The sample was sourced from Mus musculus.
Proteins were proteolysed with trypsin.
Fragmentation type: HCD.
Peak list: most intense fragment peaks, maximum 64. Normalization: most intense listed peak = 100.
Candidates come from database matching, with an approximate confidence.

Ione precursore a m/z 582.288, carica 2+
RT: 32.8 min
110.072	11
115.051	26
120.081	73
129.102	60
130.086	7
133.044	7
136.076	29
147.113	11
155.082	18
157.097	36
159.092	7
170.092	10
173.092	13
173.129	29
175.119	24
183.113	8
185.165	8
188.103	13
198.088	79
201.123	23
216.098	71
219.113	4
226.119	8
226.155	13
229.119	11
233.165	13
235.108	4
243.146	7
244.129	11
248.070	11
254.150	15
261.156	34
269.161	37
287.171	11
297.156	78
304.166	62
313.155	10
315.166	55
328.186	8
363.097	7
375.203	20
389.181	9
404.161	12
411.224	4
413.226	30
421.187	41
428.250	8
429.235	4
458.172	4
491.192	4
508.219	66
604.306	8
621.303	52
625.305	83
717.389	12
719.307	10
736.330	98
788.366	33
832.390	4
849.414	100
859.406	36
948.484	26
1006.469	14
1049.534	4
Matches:
1) [Carbamyl]-ATVLDLSC[Carbamidomethyl]NK, 90%
Calculated monoisotopic mass: 1162.5652 Da; Explained intensity: 60%; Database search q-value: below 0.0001; Order taken from the database: none
Labelled peaks:
b1	115.051
y1-H2O	129.102
y1-NH3	130.086
imm(C(cam))	133.044
y1	147.113
int TV-CO	173.129
int TV-H2O	183.113
a2	188.103
b2-H2O	198.088
int TV	201.123
b2	216.098
int LD	229.119
y2-H2O	243.146
y2-NH3	244.129
int SC[Carbamidomethyl]	248.070
y2	261.156
a3	287.171
b3-H2O	297.156
b3	315.166
int VLD	328.186
y3-NH3	404.161
y3	421.187
b4	428.250
int TVLD	429.235
y4-NH3	491.192
y4	508.219
y5	621.303
y6-NH3	719.307
y6	736.330
y7-NH3	832.390
y7	849.414
y8	948.484
y9	1049.534